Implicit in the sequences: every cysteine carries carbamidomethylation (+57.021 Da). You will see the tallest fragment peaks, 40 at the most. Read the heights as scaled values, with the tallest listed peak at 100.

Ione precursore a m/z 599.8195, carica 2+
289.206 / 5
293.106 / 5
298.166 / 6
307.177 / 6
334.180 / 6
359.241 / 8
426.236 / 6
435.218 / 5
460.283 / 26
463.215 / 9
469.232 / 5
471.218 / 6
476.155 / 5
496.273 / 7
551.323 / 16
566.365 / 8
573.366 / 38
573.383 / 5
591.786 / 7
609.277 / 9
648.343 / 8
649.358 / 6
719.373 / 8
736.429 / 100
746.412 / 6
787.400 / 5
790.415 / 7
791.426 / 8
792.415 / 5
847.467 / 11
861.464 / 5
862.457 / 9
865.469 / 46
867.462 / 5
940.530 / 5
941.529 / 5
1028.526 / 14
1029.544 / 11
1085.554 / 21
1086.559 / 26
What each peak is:
359.241 y3
460.283 y4
573.366 y5
736.429 y6
865.469 y7
1028.526 y8
1085.554 y9
463.215 b4
847.467 y7-H2O
435.218 a4
1086.559 y9 isotope
Possible identities:
1. LGYEYITAIR - secure
Molecular formula: C56H87N13O16; Intensity explained: 61%; Cleavages seen: 7 of 9; Observed mass: 1197.624 Da; Peptide ends: one end was not made by the enzyme

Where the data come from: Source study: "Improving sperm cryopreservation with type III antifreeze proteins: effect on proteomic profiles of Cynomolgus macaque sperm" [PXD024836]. Conditions of this sample: organism: Macaca fascicularis; material: sperm. Peptides were produced with trypsin as the protease. The spectra were recorded on timsTOF Pro.